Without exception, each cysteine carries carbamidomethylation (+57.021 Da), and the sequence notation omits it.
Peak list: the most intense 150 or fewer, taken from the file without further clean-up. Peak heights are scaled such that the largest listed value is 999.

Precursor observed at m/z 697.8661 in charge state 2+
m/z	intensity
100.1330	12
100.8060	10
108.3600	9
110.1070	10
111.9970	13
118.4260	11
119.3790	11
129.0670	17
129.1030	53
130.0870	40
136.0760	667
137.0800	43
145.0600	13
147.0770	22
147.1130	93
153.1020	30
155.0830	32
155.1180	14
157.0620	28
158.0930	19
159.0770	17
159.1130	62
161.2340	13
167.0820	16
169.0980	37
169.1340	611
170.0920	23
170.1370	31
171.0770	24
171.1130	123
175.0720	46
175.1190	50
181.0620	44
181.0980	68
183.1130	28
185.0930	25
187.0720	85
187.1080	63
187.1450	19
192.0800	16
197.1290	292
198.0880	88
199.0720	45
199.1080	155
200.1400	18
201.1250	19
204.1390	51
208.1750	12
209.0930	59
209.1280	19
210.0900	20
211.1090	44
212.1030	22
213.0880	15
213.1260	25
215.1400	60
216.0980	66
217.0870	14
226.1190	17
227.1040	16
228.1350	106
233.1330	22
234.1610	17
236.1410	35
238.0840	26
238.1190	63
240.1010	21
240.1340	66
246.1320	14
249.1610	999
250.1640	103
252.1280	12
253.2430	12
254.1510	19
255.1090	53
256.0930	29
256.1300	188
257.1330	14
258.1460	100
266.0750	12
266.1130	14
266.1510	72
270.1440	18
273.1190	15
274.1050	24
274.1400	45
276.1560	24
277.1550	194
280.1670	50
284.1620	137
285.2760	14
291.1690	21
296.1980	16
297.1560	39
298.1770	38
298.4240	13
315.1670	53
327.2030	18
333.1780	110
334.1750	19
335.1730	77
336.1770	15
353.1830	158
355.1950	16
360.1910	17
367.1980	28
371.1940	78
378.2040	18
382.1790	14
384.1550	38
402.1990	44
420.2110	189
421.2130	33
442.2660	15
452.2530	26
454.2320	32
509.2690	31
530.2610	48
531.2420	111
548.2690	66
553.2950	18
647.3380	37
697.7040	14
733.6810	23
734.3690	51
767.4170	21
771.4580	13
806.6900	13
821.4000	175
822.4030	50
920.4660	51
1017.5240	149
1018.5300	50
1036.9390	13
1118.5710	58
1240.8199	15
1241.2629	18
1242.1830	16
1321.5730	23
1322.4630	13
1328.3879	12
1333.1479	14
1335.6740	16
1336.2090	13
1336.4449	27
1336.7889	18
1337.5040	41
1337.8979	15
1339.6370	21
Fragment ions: 249.16 a2, 136.08 imm. Y, 169.13 int(PV-CO), 197.13 int(PV), 277.16 b2, 420.21 y4, 256.13 int(VSS-H2O), 821.40 y8, 199.11 int(TP), 1017.52 y10, 284.16 int(PVS), 171.11 int(TP-CO), 531.24 y5-NH3, 333.18 y3, 228.14 int(VQ), 250.16 a2 isotope, 258.15 y2-H2O, 147.11 y1, 198.09 int(QS-H2O), 187.07 int(GE), 371.19 int(PVSS), 266.15 int(PVS-H2O), 181.10 int(TP-H2O), 216.10 int(QS), 548.27 y5, 187.11 int(VS), 159.11 int(VS-CO), 215.14 int(IT), 1118.57 y11, 129.10 y1-H2O, 315.17 y3-H2O, 255.11 int(QSG-H2O), 734.37 y7, 920.47 y9, 822.40 y8 isotope, 1018.53 y10 isotope, 280.17 int(TPV-H2O), 530.26 y5-H2O, 175.07 int(SS), 274.14 int(VSS), 402.20 y4-H2O, 137.08 imm. Y isotope, 130.09 y1-NH3, 298.18 int(TPV), 169.10 int(VS-H2O), 647.34 y6, 421.21 y4 isotope, 170.14 int(PV-CO) isotope, 509.27 y10 2+, 256.09 int(SGE-H2O), 157.06 int(SS-H2O), 276.16 y2, 274.11 int(SGE), 147.08 int(SS-CO), 187.15 int(IT-CO), 378.20 b3, 200.14 int(VQ-CO), 159.08 int(GE-CO), 360.19 b3-H2O, 273.12 int(QSG), 257.13 int(VSS-H2O) isotope, 145.06 int(SG)
Possible identities:
  YITPVSSVQSGEK - secure
Modified residues: none
Chemical formula: C61H99N15O22
Calculated monoisotopic mass: 1393.7089 Da
Error: +6.3 ppm
Share of listed intensity explained: 75%
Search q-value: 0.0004
Precursor neutral mass: 1393.718 Da
Residues the ladder does not order: Y1-I2

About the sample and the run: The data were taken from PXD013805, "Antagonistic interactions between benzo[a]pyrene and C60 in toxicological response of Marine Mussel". The sample was obtained from Mytilus galloprovincialis. Sample conditions: material: digestive gland. Proteolysis was carried out with trypsin. Mass spectrometer: LTQ Orbitrap Velos.